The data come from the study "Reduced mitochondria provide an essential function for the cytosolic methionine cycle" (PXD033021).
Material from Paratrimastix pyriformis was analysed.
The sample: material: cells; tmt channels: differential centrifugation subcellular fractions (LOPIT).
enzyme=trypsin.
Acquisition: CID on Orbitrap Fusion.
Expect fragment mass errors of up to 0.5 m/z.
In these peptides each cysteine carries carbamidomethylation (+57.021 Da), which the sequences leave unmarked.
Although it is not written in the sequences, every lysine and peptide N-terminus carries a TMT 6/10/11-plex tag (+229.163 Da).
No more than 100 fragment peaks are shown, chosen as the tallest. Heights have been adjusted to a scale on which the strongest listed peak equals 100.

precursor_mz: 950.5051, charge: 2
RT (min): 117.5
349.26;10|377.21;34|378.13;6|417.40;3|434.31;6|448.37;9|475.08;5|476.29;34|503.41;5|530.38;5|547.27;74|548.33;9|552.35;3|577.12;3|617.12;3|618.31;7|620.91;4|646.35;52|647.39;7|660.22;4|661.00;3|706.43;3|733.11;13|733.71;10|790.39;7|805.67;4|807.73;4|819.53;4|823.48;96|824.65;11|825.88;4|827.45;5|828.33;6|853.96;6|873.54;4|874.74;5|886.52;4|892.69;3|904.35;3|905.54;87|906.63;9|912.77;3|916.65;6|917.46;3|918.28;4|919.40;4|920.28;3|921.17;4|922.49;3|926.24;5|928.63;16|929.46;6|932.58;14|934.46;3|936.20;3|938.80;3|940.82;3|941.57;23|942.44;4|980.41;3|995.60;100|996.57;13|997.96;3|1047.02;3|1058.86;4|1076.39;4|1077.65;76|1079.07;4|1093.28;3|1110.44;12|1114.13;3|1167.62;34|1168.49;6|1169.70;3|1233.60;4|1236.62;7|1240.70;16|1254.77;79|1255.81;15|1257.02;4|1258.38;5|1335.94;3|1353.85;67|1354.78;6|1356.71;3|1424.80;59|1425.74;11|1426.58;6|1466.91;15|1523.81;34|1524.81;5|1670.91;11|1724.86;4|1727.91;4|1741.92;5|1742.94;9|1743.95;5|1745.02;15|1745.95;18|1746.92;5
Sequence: FVAVSGDGDYIISTAR
Estimated probability: 0.99
Monoisotopic mass: 1898.9941 Da
Error: +0.8 ppm
Explained intensity: 75%
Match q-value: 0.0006
Source protein: Coatomer subunit beta' (PAPYR_10407, A0ABQ9YMM1)
Protein positions: 403-418
Annotation:
m/z 434.31: y4
m/z 823.48: y7
m/z 995.60: y9
m/z 1110.44: y10
m/z 1167.62: y11
m/z 1254.77: y12
m/z 1353.85: y13
m/z 1424.80: y14
m/z 1523.81: y15
m/z 377.21: b1
m/z 476.29: b2
m/z 646.35: b4
m/z 733.71: b5
m/z 790.39: b6
m/z 905.54: b7
m/z 1077.65: b9
m/z 1240.70: b10
m/z 1466.91: b12
m/z 1236.62: y12-H2O
m/z 349.26: a1
m/z 448.37: a2
m/z 547.27: y5 or b3
m/z 941.57: parent-H2O 2+
m/z 378.13: b1 isotope
m/z 647.39: b4 isotope
m/z 824.65: y7 isotope
m/z 906.63: b7 isotope
m/z 996.57: y9 isotope
m/z 1168.49: y11 isotope
m/z 1255.81: y12 isotope
m/z 1354.78: y13 isotope
m/z 1425.74: y14 isotope
m/z 1524.81: y15 isotope